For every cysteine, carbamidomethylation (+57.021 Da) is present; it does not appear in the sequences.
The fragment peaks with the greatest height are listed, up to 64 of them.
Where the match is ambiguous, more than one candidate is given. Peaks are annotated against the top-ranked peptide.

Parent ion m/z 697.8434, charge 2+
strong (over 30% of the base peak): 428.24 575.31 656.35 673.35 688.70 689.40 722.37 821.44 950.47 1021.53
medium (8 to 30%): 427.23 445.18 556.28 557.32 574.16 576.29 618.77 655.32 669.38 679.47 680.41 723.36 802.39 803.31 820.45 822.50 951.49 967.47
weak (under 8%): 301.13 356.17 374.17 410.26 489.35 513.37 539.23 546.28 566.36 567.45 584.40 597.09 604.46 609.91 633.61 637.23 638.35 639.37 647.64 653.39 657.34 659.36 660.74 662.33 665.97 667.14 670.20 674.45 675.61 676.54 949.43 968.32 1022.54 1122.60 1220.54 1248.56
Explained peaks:
  356.17 b4-H2O
  374.17 b4
  410.26 y4-H2O
  427.23 b5-H2O
  428.24 y4
  445.18 b5
  546.28 a6
  556.28 b6-H2O
  574.16 b6
  575.31 y5
  576.29 y5 isotope
  618.77 y11^2
  655.32 b7-H2O
  656.35 b7-NH3
  657.34 b7-NH3 isotope
  662.33 y12^2
  673.35 b7
  674.45 b7 isotope
  688.70 parent-H2O^2
  722.37 y6
  723.36 y6 isotope
  802.39 b8-H2O
  803.31 b8-NH3
  820.45 b8
  821.44 y7
  822.50 y7 isotope
  949.43 b9-H2O
  950.47 y8
  951.49 y8 isotope
  967.47 b9
  968.32 b9 isotope
  1021.53 y9
  1022.54 y9 isotope
  1122.60 y10
  1220.54 b12
Possible peptides:
#1 ASNTAEVFFD(-18.01)GVR	probable, 85%
#2 none of these	unlikely, 15%
Calculated mass: 1393.6626 Da | Error: +6.9 ppm | Backbone bonds with an ion: 10 of 12 | Neutral mass: 1393.672 Da | Order not shown by the fragments: D10-V12

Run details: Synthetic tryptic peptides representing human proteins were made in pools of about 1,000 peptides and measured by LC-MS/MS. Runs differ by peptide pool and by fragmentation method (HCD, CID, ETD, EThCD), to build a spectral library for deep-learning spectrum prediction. The sample: run type: standard; material: synthetic tryptic peptide pool. Instrument = Orbitrap Fusion ETD; fragmentation = CID. Low-resolution MS/MS; allow 0.5 m/z on fragment masses. No biological sample was used; the peptides were synthesised.